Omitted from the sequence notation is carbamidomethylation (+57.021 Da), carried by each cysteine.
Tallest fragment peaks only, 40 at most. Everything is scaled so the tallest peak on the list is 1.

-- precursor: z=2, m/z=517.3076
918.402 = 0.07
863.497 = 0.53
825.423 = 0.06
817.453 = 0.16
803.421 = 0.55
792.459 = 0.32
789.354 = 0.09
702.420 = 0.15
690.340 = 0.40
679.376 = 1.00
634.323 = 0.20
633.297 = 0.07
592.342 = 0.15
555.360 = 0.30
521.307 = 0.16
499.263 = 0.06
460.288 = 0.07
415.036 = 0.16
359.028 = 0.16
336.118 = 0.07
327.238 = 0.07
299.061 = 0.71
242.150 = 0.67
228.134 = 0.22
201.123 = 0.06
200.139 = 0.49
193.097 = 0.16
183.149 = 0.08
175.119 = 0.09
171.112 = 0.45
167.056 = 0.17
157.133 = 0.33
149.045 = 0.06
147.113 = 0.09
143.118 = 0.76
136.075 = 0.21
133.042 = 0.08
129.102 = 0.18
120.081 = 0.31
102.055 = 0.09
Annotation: 147.113 = y1 +K, 521.307 = y4 +FNL, 592.342 = y5 +A, 679.376 = y6 +S, 792.459 = y7 +I, 863.497 = y8 +A, 171.112 = b2 +GI, 242.150 = b3 +A, 129.102 = y1-H2O, 143.118 = a2, 200.139 = internal-NL-CO, 201.123 = internal-IS, 228.134 = internal-NL, 120.081 = immonium F
Best candidate: GIAISAFNLK [0.99]
Modifications: none | Chemical formula: C48H80N12O13 | Precursor mass error: +3.7 ppm | Bonds covered: 6 of 9 | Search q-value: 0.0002 | Protein: FRAS1-related extracellular matrix protein 2 (FREM2, Q5SZK8) | Protein's organism: Homo sapiens | Observed mass: 1032.601 Da

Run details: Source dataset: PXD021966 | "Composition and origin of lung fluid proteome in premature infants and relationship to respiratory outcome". Sample: Homo sapiens. Sample details: material: tracheal aspirate; clinical group: intubated premature infant with lung injury. The digesting enzyme was trypsin. Spectra from Q Exactive, fragmentation method HCD.